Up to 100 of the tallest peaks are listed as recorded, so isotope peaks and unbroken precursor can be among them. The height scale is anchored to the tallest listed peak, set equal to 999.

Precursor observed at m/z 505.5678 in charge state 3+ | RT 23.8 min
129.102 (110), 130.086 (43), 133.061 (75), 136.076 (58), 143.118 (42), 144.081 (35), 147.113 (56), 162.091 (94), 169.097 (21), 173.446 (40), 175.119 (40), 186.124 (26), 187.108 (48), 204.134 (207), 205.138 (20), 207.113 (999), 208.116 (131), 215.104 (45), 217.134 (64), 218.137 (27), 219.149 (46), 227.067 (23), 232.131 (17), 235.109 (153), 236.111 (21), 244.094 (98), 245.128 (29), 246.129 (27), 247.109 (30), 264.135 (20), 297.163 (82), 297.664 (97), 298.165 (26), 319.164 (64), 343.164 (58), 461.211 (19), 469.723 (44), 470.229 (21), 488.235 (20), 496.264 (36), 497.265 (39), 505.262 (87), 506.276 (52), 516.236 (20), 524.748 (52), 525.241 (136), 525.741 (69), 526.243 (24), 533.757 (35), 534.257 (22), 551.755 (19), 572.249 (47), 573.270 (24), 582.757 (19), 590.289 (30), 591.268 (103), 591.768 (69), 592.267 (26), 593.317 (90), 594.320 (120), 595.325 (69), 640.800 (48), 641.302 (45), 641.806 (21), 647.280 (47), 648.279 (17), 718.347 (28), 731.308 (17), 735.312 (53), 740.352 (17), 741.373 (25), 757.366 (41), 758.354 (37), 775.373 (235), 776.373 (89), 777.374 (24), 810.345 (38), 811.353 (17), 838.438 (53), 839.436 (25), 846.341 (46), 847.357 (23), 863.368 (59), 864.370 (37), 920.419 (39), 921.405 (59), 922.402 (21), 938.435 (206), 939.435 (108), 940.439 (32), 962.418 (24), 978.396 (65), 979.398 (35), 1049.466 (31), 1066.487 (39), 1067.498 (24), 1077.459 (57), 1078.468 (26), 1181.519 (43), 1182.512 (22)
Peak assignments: y1+ +K 147.113, y2+ +G 204.134, y3+ +D 319.164, y5+ +RD 590.289, y6+ +Q 718.347, y7+ +G 775.373, y8+ +Y 938.435, y8++ 469.723, y9+ +Q 1066.487, y9++ 533.757, y10+ +D 1181.519, y10++ 591.268, y11++ +V 640.800, b2+ +SF 235.109, y1-H2O+ 129.102, y1-NH3+ 130.086, y2-H2O+ 186.124, y2-NH3+ 187.108, y5-NH3+ 573.270, y7-H2O+ 757.366, y7-NH3+ 758.354, y8-H2O+ 920.419, y8-NH3+ 921.405, y8-NH3++ 461.211, y9-NH3+ 1049.466, y9-H2O++ 524.748, y9-NH3++ 525.241, y10-NH3++ 582.757, b11-H2O++ 647.280, a2+ 207.113, internal VD 215.104, internal DQ 244.094, internal VDQ 343.164, immonium Y 136.076, y2+ isotope 205.138, a2+ isotope 208.116, b2+ isotope 236.111, y8++ isotope 470.229, y9-NH3++ isotope 525.741, y9-NH3++ 2nd isotope 526.243, y9++ isotope 534.257, y10++ isotope 591.768, y10++ 2nd isotope 592.267, y11++ isotope 641.302, y11++ 2nd isotope 641.806, y7+ isotope 776.373, y7+ 2nd isotope 777.374, y8-NH3+ isotope 922.402, y8+ isotope 939.435, y8+ 2nd isotope 940.439, y9+ isotope 1067.498, y10+ isotope 1182.512
Leading candidate: SFVDQYGQRDDGK, 0.99
Elemental formula: C64H95N19O24
Theoretical neutral mass: 1513.6797 Da
Precursor mass error: +1.2 ppm
Backbone bonds with an ion: 10 of 12
Measured neutral mass: 1513.682 Da
Order taken from the database: S1-F2, R9-D10

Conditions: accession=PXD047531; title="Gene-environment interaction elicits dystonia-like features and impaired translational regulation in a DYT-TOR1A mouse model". The biological material was derived from Mus musculus. Experimental condition: material: cerebral cortex; treatment: naive (no nerve injury); fraction: 5. The digesting enzyme was trypsin. For these measurements the instrument was Orbitrap Fusion and fragmentation was done by HCD.